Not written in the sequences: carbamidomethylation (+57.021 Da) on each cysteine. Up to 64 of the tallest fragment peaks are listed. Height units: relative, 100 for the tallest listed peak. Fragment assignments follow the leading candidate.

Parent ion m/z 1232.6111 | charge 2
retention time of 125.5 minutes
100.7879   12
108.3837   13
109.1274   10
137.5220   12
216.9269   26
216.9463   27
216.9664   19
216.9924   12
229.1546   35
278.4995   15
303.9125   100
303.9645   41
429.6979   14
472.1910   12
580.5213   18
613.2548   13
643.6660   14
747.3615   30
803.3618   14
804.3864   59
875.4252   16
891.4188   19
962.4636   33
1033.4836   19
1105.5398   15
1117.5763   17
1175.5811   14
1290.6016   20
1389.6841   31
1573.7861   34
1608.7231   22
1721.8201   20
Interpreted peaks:
  804.39 y7
  875.43 y8 +A
  1033.48 y10 +AS
  1175.58 y12 +AA
  1290.60 y13 +D
  1389.68 y14 +V
  1573.79 y16 +AL
  891.42 b9
  962.46 b10 +A
  803.36 b8-NH3
Assignment: YNTAADALAALVDAAASAPQMDVSK
Est. probability: 0.90
Modified residues: none; Chemical formula: C105H170N28O38S; Calculated monoisotopic mass: 2463.1952 Da; Error: +5.1 ppm; Intensity explained: 34%; Cleavages seen: 8 of 24; From protein: Nuclear receptor corepressor 1 (Ncor1, Q60974); Protein positions: 1830-1854; Taxon: Mus musculus; Neutral mass: 2463.208 Da; Order not fixed by the main ion series: Y1-A9, A16-S17, P19-K25

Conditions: The sample is from Mus musculus. Sample conditions: genotype: wild type; health: healthy. Enzyme: trypsin. Setup: Q Exactive HF-X, HCD.